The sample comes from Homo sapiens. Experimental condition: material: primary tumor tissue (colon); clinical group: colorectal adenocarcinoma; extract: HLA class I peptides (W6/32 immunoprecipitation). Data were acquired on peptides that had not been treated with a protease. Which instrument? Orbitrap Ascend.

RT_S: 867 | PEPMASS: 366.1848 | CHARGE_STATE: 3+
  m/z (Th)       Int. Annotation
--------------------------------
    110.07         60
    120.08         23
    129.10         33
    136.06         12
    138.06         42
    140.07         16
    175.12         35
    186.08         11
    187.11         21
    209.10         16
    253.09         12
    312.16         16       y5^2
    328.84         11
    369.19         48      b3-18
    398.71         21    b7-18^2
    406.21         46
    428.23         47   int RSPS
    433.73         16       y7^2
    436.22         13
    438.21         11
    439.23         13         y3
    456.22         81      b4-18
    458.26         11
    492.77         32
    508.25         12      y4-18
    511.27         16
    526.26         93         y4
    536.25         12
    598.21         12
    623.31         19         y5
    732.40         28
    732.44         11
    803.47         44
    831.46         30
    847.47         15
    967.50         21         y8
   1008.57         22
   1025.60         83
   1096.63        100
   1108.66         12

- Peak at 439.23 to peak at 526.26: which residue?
  The difference is 87.03, which corresponds to serine (S), residue mass 87.03.

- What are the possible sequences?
    ETRSPSRTY - 99%

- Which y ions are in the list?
  y3, y4, y5, y7 and y8.

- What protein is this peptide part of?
  F-box/WD repeat-containing protein 11 (FBXW11, Q9UKB1), residues 529 to 537.

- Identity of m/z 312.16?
  At m/z 312.16 the ion is y5^2, which denotes the last 5 residues (PSRTY), charge 2+.